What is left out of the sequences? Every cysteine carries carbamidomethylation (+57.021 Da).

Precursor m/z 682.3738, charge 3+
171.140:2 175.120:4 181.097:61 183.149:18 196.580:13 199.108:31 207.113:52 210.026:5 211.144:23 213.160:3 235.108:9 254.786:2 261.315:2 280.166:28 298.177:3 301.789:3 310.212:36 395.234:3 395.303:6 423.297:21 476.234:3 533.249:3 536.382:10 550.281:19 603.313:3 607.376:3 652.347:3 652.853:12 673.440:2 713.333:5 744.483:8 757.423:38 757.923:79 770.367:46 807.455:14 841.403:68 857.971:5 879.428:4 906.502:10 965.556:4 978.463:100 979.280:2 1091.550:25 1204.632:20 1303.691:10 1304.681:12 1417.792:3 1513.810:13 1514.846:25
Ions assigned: 175.120 (y1 +R), 550.281 (y4 +PFM), 713.333 (y5 +Y), 770.367 (y6 +G), 841.403 (y7 +A), 978.463 (y8 +H), 1091.550 (y9 +L), 1204.632 (y10 +L), 1303.691 (y11 +V), 652.347 (y11²⁺), 757.423 (y13²⁺ +PI), 235.108 (b2 +AY), 533.249 (y4-NH3), 207.113 (a2), 181.097 (internal-PT-H2O), 183.149 (internal-PI-CO), 199.108 (internal-PT), 211.144 (internal-PI), 213.160 (internal-IV), 280.166 (internal-PTV-H2O), 298.177 (internal-PTV), 310.212 (internal-VPI), 423.297 (internal-PIVL), 536.382 (internal-PIVLL), 673.440 (internal-PIVLLH)
Best candidate: AYPTVPIVLLHAGYPFMR (confident)
PTMs: none
Intensity explained: 73%
Backbone bonds with an ion: 11 of 17
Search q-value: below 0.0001
Source protein: Glutamine synthetase (SMACR_07837, A0A8S8ZSJ5)
Position in protein: 296-313
Organism: Sordaria macrospora

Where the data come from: Sample from Sordaria macrospora. Conditions of this sample: strain: R19027 (wild type); genotype: wild type; genome: PRJNA391581; material: mycelium; time: 7 days; medium: BMM liquid medium; method: trypsin digestion, pH 8. Digestion enzyme: trypsin.